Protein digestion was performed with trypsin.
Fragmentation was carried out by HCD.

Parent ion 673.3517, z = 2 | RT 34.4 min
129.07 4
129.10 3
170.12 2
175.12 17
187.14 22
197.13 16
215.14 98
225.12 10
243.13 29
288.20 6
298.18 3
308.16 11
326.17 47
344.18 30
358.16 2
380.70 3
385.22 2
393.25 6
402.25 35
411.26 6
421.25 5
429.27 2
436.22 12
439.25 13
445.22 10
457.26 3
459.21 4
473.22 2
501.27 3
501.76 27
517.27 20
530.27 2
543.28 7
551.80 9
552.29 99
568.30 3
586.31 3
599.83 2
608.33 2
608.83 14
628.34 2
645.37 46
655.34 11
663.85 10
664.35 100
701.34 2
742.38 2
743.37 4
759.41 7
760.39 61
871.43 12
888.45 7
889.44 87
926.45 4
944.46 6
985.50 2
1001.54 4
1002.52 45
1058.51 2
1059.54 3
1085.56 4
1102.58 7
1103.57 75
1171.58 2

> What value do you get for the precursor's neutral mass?
1344.689 Da; that is (m/z − 1.00728) times 2.

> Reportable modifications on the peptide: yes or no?
Yes. Reportable: deamidation on N6.

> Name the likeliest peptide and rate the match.
EITLEN[Deamidated]KDNIR (very high)

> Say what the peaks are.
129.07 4 unassigned
129.10 3 unassigned
170.12 2 unassigned
175.12 17 y1
187.14 22 unassigned
197.13 16 unassigned
215.14 98 a2
225.12 10 b2-H2O
243.13 29 b2
288.20 6 y2
298.18 3 unassigned
308.16 11 unassigned
326.17 47 b3-H2O
344.18 30 b3
358.16 2 int LEN[Deamidated]
380.70 3 y6(2+)
385.22 2 y3-NH3
393.25 6 unassigned
402.25 35 y3
411.26 6 unassigned
421.25 5 unassigned
429.27 2 a4
436.22 12 y7-H2O(2+)
439.25 13 b4-H2O
445.22 10 y7(2+)
457.26 3 b4
459.21 4 int TLEN[Deamidated]
473.22 2 unassigned
501.27 3 unassigned
501.76 27 y8(2+)
517.27 20 y4
530.27 2 unassigned
543.28 7 y9-H2O(2+)
551.80 9 unassigned
552.29 99 y9(2+)
568.30 3 b5-H2O
586.31 3 b5
599.83 2 y10-H2O(2+)
608.33 2 unassigned
608.83 14 y10(2+)
628.34 2 y5-NH3
645.37 46 y5
655.34 11 unassigned
663.85 10 unassigned
664.35 100 prec-H2O(2+)
701.34 2 b6
742.38 2 y6-H2O
743.37 4 y6-NH3
759.41 7 unassigned
760.39 61 y6
871.43 12 y7-H2O
888.45 7 unassigned
889.44 87 y7
926.45 4 b8-H2O
944.46 6 b8
985.50 2 y8-NH3
1001.54 4 unassigned
1002.52 45 y8
1058.51 2 b9
1059.54 3 unassigned
1085.56 4 y9-H2O
1102.58 7 unassigned
1103.57 75 y9
1171.58 2 b10

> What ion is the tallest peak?
Peak m/z 664.35 -> prec-H2O(2+): the whole peptide after loss of water.

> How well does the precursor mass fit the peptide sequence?
The error is +0.3 ppm relative to the theoretical m/z of 673.3515.